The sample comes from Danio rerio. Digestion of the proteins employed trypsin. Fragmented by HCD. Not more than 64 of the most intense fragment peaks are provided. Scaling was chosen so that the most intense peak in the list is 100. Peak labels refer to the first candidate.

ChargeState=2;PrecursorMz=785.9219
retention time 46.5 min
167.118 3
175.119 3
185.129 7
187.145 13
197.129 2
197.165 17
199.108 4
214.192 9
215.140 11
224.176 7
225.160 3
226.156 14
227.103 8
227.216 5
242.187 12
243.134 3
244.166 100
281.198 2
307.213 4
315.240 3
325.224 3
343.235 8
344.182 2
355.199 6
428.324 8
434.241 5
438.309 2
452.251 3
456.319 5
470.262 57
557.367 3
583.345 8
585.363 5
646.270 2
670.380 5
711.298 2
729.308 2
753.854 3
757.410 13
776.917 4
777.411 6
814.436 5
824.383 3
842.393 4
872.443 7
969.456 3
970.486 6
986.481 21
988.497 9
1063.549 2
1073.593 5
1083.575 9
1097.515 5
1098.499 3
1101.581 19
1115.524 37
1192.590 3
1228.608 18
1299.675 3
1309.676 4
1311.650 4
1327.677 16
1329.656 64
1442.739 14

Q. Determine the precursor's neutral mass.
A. 1569.829 Da, from (m/z − 1.00728) × 2.

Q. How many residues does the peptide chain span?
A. The peptide is 14 residues long.

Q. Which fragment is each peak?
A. 244.166 y2 +PK | 470.262 y4 +PE | 583.345 y5 +L | 670.380 y6 +S | 757.410 y7 +S | 872.443 y8 +D | 986.481 y9 +N | 1115.524 y10 +E | 1228.608 y11 +I | 1329.656 y12 +T | 1442.739 y13 +I | 242.187 b2 +KI | 343.235 b3 +T | 456.319 b4 +I | 585.363 b5 +E | 814.436 b7 +ND | 988.497 b9 +SS | 1101.581 b10 +L | 1327.677 b12 +PE | 226.156 y2-18 | 355.199 y3-18 | 452.251 y4-18 | 969.456 y9-17 | 1097.515 y10-18 | 1098.499 y10-17 | 1311.650 y12-18 | 224.176 b2-18 | 225.160 b2-17 | 325.224 b3-18 | 438.309 b4-18 | 970.486 b9-18 | 1083.575 b10-18 | 1309.676 b12-18 | 214.192 a2 | 315.240 a3 | 428.324 a4 | 557.367 a5 | 1073.593 a10 | 1299.675 a12 | 776.917 parent-18(2+) | 777.411 parent-17(2+) | 187.145 int. IT-28 | 197.129 int. IT-18 | 199.108 int. PE-28 | 215.140 int. IT | 227.103 int. PE | 243.134 int. IE | 344.182 int. TIE

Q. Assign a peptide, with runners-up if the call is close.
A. KITIENDSSLPEPK
Est. probability: 0.99
Close rivals: none found

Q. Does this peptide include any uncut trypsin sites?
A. Total missed: 1 (after K1).

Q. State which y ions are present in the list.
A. y2, y4, y5, y6, y7, y8, y9, y10, y11, y12 and y13.